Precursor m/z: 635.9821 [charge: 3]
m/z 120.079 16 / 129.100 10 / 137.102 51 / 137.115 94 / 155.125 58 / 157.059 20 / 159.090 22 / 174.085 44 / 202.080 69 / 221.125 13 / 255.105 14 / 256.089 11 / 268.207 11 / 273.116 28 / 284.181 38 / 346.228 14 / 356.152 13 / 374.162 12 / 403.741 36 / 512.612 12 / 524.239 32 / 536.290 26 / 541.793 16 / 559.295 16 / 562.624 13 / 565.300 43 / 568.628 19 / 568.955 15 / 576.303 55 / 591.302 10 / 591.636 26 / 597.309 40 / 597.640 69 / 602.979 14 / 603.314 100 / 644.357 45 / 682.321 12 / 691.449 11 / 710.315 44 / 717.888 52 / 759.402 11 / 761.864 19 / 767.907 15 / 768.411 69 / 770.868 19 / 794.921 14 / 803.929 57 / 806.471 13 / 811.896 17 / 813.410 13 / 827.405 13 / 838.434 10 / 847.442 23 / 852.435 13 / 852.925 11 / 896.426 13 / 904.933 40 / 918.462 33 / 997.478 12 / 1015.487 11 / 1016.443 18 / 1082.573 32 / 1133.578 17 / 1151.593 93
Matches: {"NSATFK[Label:13C(6)15N(2)]S[Phospho]FEDR[Label:13C(6)15N(4)]VGTIK[Label:13C(6)15N(2)]": "99%"}
Precursor mass error: +0.1 ppm; Backbone bonds with an ion: 8 of 15; From protein: Tumor protein D54 (TPD52L2, O43399); Residues: 160-175; Taxon: Homo sapiens; Precursor neutral mass: 1904.924 Da
Assigned peaks: {"603.314": "precursor-H3PO4+++", "137.115": "y1-H2O", "1151.593": "y10-H3PO4", "768.411": "y13-H3PO4++", "202.080": "b2", "155.125": "y1", "803.929": "y14-H3PO4++", "576.303": "y10-H3PO4++", "717.888": "y12-H3PO4++", "644.357": "y11-H3PO4++", "174.085": "a2", "284.181": "int(FK[Label:13C(6)15N(2)])", "403.741": "y7++", "1082.573": "y9", "273.116": "b3", "847.442": "y15-H3PO4++", "770.868": "b14-H3PO4++", "120.079": "imm(F)", "541.793": "y9++", "568.955": "y14+++", "346.228": "y6++", "255.105": "b3-H2O", "827.405": "b15-H3PO4++", "356.152": "b4-H2O", "806.471": "y7", "374.162": "b4", "852.925": "y14++", "691.449": "y6", "256.089": "b3-NH3", "268.207": "y2"}

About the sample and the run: Species sampled: Homo sapiens. Instrument for these spectra: Orbitrap Fusion.